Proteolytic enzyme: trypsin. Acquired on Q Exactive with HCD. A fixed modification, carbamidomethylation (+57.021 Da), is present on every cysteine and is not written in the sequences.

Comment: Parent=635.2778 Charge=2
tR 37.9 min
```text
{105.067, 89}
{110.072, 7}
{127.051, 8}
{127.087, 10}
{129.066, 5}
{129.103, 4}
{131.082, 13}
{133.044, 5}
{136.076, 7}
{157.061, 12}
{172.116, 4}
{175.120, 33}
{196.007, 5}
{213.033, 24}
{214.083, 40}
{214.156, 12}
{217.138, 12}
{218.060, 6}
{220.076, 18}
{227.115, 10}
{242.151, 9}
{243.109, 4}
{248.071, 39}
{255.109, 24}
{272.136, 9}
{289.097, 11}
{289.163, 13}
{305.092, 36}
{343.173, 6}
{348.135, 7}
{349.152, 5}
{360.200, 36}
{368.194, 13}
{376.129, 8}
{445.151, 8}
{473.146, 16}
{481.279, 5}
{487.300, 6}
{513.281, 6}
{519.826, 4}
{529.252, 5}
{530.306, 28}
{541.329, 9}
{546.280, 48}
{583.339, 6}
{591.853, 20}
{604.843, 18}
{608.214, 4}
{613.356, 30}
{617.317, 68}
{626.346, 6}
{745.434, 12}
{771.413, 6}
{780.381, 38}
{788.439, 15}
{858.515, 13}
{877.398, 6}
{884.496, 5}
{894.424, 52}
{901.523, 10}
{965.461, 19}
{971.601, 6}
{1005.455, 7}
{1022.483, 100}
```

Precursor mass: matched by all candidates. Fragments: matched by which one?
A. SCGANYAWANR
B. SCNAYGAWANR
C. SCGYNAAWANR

A

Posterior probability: 99%
Assignments: 1022.483 y9+ | 617.317 y5+ | 894.424 y7+ | 546.280 y4+ | 248.071 b2+ | 780.381 y6+ | 360.200 y3+ | 305.092 b3+ | 175.120 y1+ | 965.461 y8+ | 220.076 a2+ | 473.146 b5-NH3+ | 289.163 y2+ | 289.097 internal-CGA | 272.136 y2-NH3+ | 376.129 b4+ | 136.076 imm(Y) | 1005.455 y9-NH3+ | 348.135 a4+ | 218.060 internal-CG | 343.173 y3-NH3+ | 877.398 y7-NH3+ | 529.252 y4-NH3+ | 133.044 imm(C(cam)) | 129.066 internal-GA | 349.152 internal-ANY | 243.109 internal-GAN